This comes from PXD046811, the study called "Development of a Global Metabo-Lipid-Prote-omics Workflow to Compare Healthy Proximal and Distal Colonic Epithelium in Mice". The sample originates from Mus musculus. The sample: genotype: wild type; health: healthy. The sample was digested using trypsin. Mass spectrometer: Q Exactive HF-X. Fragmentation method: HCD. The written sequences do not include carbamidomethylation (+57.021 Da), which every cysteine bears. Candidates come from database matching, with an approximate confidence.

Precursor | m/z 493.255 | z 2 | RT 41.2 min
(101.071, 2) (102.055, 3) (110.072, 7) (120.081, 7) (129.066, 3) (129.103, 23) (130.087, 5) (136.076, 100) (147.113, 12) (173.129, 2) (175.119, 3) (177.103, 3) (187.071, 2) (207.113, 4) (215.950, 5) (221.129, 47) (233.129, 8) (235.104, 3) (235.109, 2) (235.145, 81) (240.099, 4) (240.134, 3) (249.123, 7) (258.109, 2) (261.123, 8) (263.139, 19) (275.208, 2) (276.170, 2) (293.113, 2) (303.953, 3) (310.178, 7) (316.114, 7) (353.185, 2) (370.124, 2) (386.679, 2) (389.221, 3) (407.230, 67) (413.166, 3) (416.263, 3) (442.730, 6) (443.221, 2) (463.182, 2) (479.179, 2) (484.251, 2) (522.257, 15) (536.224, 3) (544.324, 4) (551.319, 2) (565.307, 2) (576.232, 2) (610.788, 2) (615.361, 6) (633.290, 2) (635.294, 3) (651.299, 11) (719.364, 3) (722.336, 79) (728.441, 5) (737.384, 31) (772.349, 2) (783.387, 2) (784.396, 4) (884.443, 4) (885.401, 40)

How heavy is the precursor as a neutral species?
In daltons, 984.495, from (m/z − 1.00728) × 2.

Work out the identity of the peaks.
221.129 -> a(2); 737.384 -> y(6); 129.103 -> y(1)-H2O; 147.113 -> y(1); 249.123 -> b(2); 120.081 -> immonium F; 442.730 -> y(7)++; 130.087 -> y(1)-NH3; 102.055 -> immonium E; 275.208 -> y(2); 551.319 -> y(4); 484.251 -> precursor-H2O++

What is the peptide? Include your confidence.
{"TFGEEFKK": 0.99}
Further peaks fit a co-eluting peptide: VYAEDPYK, 2+, precursor 492.74. Ions: 263.139 -> b(2); 310.178 -> y(2); 407.230 -> y(3); 522.257 -> y(4); 651.299 -> y(5); 722.336 -> y(6); 885.401 -> y(7)